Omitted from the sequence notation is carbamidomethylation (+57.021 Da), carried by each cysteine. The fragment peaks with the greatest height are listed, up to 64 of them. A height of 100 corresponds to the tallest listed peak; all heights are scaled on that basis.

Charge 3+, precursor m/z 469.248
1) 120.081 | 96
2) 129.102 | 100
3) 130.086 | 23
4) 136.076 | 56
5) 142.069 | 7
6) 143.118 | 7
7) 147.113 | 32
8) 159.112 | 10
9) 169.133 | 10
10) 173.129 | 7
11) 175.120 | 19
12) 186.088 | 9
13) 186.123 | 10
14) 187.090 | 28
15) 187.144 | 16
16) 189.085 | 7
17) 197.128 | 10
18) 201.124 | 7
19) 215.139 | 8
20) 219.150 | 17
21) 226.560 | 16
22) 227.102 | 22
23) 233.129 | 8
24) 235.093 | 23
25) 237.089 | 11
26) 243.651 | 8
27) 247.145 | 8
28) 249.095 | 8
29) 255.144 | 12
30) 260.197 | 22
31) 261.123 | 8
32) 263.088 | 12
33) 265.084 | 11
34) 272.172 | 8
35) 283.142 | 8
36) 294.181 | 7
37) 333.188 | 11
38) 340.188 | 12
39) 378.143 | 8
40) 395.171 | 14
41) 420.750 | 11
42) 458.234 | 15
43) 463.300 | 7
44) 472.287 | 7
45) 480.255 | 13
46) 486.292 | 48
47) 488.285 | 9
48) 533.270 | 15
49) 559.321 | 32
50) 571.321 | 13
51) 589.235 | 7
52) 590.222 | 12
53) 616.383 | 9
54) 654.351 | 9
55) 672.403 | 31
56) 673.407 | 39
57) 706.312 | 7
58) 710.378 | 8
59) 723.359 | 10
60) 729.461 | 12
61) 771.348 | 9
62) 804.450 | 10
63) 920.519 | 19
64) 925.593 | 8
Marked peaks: {"y1-H2O": 129.10, "y1-NH3": 130.09, "y1": 147.11, "b3-H2O++": 189.09, "y4++": 243.65, "b2-NH3": 249.10, "y2": 260.20, "b3-NH3": 378.14, "b3": 395.17, "y4": 486.29, "b5-H2O": 589.24, "b5-NH3": 590.22, "b6": 706.31}
Plausible peptides: {"QHEPDVTIPEIK": "highly likely"}
Modified residues: none | Intensity explained: 28% | Backbone bonds with an ion: 5 of 11 | Protein match: S-adenosylmethionine synthase (metK, H9UAG0) | Residues: 200-211 | Taxon: Fervidobacterium pennivorans | Measured neutral mass: 1404.722 Da

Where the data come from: The sample was sourced from Fervidobacterium pennivorans DSM 9078. Sample conditions: strain: DSM 9078; genome: CP003260. The proteins were cleaved with trypsin. Instrument of acquisition: Orbitrap Exploris 480.